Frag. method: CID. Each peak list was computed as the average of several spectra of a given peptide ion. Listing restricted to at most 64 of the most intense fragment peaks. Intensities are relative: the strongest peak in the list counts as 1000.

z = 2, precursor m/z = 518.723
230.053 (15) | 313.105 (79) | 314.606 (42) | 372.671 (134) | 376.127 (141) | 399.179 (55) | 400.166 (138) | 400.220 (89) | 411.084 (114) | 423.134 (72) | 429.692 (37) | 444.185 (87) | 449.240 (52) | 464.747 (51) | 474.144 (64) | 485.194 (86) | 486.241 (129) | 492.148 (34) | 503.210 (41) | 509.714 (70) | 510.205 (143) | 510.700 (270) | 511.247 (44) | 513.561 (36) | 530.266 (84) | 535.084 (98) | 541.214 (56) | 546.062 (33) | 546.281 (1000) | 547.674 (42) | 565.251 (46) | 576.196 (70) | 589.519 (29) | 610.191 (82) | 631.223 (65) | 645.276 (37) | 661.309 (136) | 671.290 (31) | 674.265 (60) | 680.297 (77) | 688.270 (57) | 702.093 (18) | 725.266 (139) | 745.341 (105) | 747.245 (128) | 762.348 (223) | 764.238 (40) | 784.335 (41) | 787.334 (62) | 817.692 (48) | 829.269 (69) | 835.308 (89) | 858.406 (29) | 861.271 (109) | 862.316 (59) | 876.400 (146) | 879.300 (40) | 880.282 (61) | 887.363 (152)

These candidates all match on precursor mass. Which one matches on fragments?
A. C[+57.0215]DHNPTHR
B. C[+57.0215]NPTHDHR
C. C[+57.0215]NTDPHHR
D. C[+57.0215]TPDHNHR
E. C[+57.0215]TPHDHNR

Choose C, C[+57.0215]NTDPHHR. The number of matched b and y ions is 3 for A, 4 for B, 8 for C, 3 for D and 2 for E.

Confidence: firm, 99%
Ion assignments:
mz,ion
372.67,y6-H2O²⁺
376.13,b3
423.13,b7-NH3²⁺
429.69,y7-H2O²⁺
449.24,y3
509.71,precursor-H2O²⁺
510.21,precursor-NH3²⁺
546.28,y4
661.31,y5
725.27,b6
745.34,y6-NH3
762.35,y6
858.41,y7-H2O
862.32,b7
876.40,y7